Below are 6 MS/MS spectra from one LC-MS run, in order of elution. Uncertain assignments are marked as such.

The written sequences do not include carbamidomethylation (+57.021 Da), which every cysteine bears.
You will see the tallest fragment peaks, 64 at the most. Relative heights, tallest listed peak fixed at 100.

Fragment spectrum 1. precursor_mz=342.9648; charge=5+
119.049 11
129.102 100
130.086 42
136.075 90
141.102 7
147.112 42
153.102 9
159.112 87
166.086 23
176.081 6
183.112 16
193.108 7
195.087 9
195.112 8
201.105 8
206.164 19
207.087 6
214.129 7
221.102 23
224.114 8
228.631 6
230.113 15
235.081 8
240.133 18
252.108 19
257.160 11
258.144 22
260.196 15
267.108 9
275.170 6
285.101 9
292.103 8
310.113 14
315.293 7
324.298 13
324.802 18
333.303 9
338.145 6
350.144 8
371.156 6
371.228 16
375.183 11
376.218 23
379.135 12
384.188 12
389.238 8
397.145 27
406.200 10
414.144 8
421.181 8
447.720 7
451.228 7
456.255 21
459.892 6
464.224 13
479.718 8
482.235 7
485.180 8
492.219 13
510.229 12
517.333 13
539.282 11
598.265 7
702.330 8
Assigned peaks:
147.112 y(1) +K
275.170 y(2) +Q
376.218 y(3) +T
539.282 y(4) +Y
464.224 y(7)++ +HNH
459.892 y(11)+++
129.102 y(1)-H2O
130.086 y(1)-NH3
257.160 y(2)-H2O
258.144 y(2)-NH3
159.112 a(2)
338.145 internal-HEA
414.144 internal-M(ox)HE
451.228 internal-HEAL
485.180 internal-M(ox)HEA
136.075 imm. Y
Assignment: SVM(ox)HEALHNHYTQK 85%
Calculated monoisotopic mass: 1709.7944 Da; Explained intensity: 47%; Order not fixed by the main ion series: S1-M3, H4-L7, H8-H10

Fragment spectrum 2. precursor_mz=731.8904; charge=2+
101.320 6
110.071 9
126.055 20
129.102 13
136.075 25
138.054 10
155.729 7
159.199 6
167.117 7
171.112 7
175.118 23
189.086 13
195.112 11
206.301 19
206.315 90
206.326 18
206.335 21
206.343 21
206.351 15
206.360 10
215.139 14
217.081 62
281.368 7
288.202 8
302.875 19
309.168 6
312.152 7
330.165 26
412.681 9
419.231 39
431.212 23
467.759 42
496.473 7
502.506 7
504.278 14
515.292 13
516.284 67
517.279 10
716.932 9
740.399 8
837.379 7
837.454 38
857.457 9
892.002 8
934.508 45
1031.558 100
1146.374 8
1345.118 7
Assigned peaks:
175.118 y(1) +R
515.292 y(4) +PKD
740.399 y(6) +PQ
837.454 y(7) +P
419.231 y(7)++
934.508 y(8) +P
467.759 y(8)++
1031.558 y(9) +P
516.284 y(9)++
217.081 b(2) +SE
330.165 b(3) +I
431.212 b(4) +T
312.152 b(3)-H2O
189.086 a(2)
167.117 internal-PP-CO
195.112 internal-PP
215.139 internal-IT
517.279 internal-PPPPQ
Assignment: SEITPPPPQPKDR selected as M+1 99%
Calculated monoisotopic mass: 1460.7623 Da; Explained intensity: 57%; Order not fixed by the main ion series: S1-E2, P8-Q9, P10-D12

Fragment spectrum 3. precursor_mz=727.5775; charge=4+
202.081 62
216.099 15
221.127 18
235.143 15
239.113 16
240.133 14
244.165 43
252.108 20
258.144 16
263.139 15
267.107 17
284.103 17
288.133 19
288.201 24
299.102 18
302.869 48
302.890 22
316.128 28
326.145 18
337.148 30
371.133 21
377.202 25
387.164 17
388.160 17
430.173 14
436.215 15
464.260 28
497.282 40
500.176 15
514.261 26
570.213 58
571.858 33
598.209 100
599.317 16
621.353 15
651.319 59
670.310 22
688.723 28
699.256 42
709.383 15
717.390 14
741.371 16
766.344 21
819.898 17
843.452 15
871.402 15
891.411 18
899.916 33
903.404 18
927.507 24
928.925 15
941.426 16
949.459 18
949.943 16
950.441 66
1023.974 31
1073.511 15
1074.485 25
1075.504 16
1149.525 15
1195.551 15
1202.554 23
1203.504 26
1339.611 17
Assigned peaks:
377.202 y(3) +TEK
514.261 y(4) +H
651.319 y(5) +H
766.344 y(6) +N(deam)
903.404 y(7) +H
1073.511 y(9) +GL
1202.554 y(10) +E
1339.611 y(11) +H
670.310 y(11)++
819.898 y(14)++ +SVL
899.916 y(15)++ +C
950.441 y(16)++ +T
1023.974 y(17)++ +F
1195.551 y(21)++
202.081 b(2) +SN
388.160 b(3) +W
258.144 y(2)-H2O
891.411 y(15)-NH3++
941.426 y(16)-H2O++
371.133 b(3)-NH3
500.176 b(4)-NH3
387.164 internal-WEA
430.173 internal-NWE
Assignment: SNWEAGNTFTCSVLHEGLHN(deam)HHTEK selected as M+1 90%
Calculated monoisotopic mass: 2905.2838 Da; Explained intensity: 37%; Order not fixed by the main ion series: S1-N2, A5-T8, S12-L14, G17-L18, T23-K25

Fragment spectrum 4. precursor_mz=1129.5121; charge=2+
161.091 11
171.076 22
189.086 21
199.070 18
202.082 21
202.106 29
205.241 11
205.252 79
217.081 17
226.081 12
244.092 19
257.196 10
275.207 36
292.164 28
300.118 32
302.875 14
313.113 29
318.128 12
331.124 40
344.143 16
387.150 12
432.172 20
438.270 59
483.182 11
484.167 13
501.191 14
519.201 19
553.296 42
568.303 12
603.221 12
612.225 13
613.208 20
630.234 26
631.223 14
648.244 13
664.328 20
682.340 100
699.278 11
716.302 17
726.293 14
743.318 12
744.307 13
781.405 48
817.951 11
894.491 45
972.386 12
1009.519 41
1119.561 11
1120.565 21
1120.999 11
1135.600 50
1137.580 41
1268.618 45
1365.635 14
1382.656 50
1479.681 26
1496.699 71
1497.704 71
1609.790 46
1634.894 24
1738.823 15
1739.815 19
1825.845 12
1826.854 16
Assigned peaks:
275.207 y(2) +KK
438.270 y(3) +Y
553.296 y(4) +D
682.340 y(5) +E
781.405 y(6) +V
894.491 y(7) +L
1009.519 y(8) +D
1137.580 y(9) +Q
1268.618 y(10) +M
1382.656 y(11) +N
1496.699 y(12) +N
1609.790 y(13) +L
1738.823 y(14) +E
1825.845 y(15) +S
189.086 b(2) +TS
318.128 b(3) +Q(deam)
432.172 b(4) +N
519.201 b(5) +S
648.244 b(6) +E
257.196 y(2)-H2O
664.328 y(5)-H2O
1119.561 y(9)-H2O
1365.635 y(11)-NH3
1479.681 y(12)-NH3
171.076 b(2)-H2O
300.118 b(3)-H2O
501.191 b(5)-H2O
630.234 b(6)-H2O
631.223 b(6)-NH3
743.318 b(7)-H2O
744.307 b(7)-NH3
972.386 b(9)-NH3
161.091 a(2)
199.070 internal-SQ(deam)-H2O
202.082 internal-NS
217.081 internal-SQ(deam)
244.092 internal-Q(deam)N
292.164 internal-YK
313.113 internal-SQ(deam)N-H2O
331.124 internal-SQ(deam)N
344.143 internal-VED
1120.565 y(9)-H2O iso1
1497.704 y(12) iso1
1739.815 y(14) iso1
1826.854 y(15) iso1
Assignment: TSQ(deam)NSELNNMQDLVEDYKK selected as M+1 90%
Calculated monoisotopic mass: 2256.0216 Da; Explained intensity: 77%; Order not fixed by the main ion series: T1-S2

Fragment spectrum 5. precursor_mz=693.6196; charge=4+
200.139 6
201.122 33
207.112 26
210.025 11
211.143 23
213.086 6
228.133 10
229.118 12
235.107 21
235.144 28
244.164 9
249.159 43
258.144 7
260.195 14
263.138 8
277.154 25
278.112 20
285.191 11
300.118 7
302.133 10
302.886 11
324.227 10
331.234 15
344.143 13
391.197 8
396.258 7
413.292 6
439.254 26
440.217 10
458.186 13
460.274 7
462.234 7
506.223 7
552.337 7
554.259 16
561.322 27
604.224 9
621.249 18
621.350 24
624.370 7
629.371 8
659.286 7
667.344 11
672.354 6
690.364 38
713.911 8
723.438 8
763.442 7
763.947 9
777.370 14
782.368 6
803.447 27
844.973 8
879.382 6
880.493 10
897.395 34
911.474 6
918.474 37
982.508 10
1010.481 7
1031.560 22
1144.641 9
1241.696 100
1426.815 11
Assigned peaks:
260.195 y(2) +LK
331.234 y(3) +A
460.274 y(4) +E
561.322 y(5) +T
690.364 y(6) +E
803.447 y(7) +I
918.474 y(8) +D
1031.560 y(9) +I
1144.641 y(10) +L
1241.696 y(11) +P
621.350 y(11)++
1426.815 y(13) +GK
713.911 y(13)++
763.442 y(14)++ +V
844.973 y(15)++ +Y
880.493 y(16)++ +A
277.154 b(2) +LY
440.217 b(3) +Y
554.259 b(4) +N
667.344 b(5) +L
782.368 b(6) +D
897.395 b(7) +D
1010.481 b(8) +I
672.354 y(6)-H2O
879.382 b(7)-H2O
249.159 a(2)
200.139 internal-NL-CO
201.122 internal-LD-CO
207.112 internal-AY-CO
211.143 internal-PL
228.133 internal-NL
229.118 internal-LD
235.107 internal-AY
235.144 internal-YV-CO
263.138 internal-YV
278.112 internal-YN
285.191 internal-VGK
302.133 internal-TEA
324.227 internal-PLI
344.143 internal-LDD
391.197 internal-YNL
396.258 internal-GKPL
439.254 internal-PLID
458.186 internal-NLDD
506.223 internal-YNLD
552.337 internal-PLIDI
763.947 y(14)++ iso1
Assignment: LYYNLDDIAYVGKPLIDIETEALK selected as M+2 99%
Calculated monoisotopic mass: 2768.4524 Da; Explained intensity: 85%; Order not fixed by the main ion series: L1-Y2, G12-K13, L23-K24

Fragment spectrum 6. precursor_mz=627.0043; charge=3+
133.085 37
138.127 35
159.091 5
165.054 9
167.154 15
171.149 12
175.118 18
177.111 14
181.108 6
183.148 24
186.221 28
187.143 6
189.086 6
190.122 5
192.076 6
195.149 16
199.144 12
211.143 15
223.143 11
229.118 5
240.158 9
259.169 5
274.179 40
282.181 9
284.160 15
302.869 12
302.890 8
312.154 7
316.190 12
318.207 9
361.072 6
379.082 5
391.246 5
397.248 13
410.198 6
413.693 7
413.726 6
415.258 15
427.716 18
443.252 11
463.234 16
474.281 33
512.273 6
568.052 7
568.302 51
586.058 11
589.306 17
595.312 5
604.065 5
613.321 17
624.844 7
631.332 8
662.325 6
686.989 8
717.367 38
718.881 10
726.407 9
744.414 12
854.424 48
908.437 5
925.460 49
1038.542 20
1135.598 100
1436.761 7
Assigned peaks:
175.118 y(1) +R
854.424 y(8)
427.716 y(8)++
925.460 y(9) +A
463.234 y(9)++
589.306 y(19)+++
282.181 b(3) +IAP
908.437 y(9)-NH3
Assignment: IAPAPAPAPAPAPAP(ox)APETR 15%; else IAPAPAPAPAPAPAPAP(ox)ETR 15%; else IAPAPAPAPAPAP(ox)APAPETR 10%
The peaks do not settle the modification site.

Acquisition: Sample origin: Mus musculus. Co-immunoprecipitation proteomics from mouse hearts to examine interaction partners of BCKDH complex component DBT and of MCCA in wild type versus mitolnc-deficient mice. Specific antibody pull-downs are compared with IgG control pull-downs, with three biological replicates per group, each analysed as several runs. Experimental condition: treatment: anti-DBT antibody pull-down. Protease for the digest: trypsin. MS2 spectra: HCD, acquired on Q Exactive.